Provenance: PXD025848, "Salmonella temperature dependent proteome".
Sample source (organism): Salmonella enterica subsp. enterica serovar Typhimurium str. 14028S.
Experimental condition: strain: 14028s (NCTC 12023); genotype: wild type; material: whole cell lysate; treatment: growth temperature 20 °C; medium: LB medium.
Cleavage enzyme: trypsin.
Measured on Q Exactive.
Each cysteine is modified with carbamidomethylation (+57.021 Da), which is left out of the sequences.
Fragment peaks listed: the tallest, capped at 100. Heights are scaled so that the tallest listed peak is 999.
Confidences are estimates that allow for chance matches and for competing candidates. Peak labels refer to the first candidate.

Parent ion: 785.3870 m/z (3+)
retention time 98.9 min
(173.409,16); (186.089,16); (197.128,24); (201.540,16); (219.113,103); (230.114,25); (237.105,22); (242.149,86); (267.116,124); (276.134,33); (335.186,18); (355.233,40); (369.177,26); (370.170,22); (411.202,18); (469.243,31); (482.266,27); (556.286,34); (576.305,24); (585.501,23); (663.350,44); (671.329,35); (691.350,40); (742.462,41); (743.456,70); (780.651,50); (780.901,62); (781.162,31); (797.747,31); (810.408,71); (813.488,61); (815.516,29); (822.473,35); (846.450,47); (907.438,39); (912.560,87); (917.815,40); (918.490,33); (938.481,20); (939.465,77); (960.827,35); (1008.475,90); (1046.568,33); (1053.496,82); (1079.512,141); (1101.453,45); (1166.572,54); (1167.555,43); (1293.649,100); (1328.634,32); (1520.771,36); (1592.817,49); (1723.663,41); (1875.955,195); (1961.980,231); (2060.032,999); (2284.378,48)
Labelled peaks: 691.35 y5, 1008.48 y8 +TSE, 1079.51 y9 +A, 1293.65 y11 +TL, 1520.77 y13 +NL, 1875.96 y18, 938.48 y18++, 2060.03 y20 +PS, 267.12 a2, 186.09 internal-AN, 242.15 internal-AVA, 370.17 internal-PSGGA, 469.24 internal-PSGGAV
Shortlist:
1. YMPSGGAVANLTLATSESWRDK, 0.90
Modifications: none; Chemical formula: C102H160N28O34S; Bond coverage: 7 of 21; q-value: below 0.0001; Precursor neutral mass: 2353.139 Da